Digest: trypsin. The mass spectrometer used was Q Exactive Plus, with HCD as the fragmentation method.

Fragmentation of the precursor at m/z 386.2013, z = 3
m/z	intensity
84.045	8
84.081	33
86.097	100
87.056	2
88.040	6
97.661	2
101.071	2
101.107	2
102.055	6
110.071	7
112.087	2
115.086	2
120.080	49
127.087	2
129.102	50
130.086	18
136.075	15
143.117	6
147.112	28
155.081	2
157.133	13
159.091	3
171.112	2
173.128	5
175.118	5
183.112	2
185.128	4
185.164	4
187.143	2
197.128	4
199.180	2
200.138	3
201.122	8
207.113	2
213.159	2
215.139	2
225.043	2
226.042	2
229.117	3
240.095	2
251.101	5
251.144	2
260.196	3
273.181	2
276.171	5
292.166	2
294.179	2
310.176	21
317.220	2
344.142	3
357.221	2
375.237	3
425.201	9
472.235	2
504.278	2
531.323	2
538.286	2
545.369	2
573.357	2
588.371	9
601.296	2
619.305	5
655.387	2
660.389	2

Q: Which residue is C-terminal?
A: That is lysine (K).

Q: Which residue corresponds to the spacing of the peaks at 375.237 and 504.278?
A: The interval measures 129.041 and matches glutamate (E), residue mass 129.043.

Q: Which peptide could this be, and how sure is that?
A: FKVEDIN[+0.9840]YK (99%)

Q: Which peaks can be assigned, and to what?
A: 84.05 [E-H2O immonium], 84.08 [K-NH3 immonium], 86.10 [L/I immonium], 88.04 [D immonium], 101.11 [K immonium], 102.06 [E immonium], 120.08 [F immonium], 129.10 [y1-H2O], 130.09 [y1-NH3], 136.08 [Y immonium], 147.11 [y1], 201.12 [int. VE-CO], 229.12 [int. VE], 276.17 [b2], 292.17 [y2-H2O], 310.18 [y2], 344.14 [int. VED], 375.24 [b3], 425.20 [y3], 472.24 [int. KVED], 504.28 [b4], 538.29 [y4], 601.30 [b5-H2O], 619.31 [b5]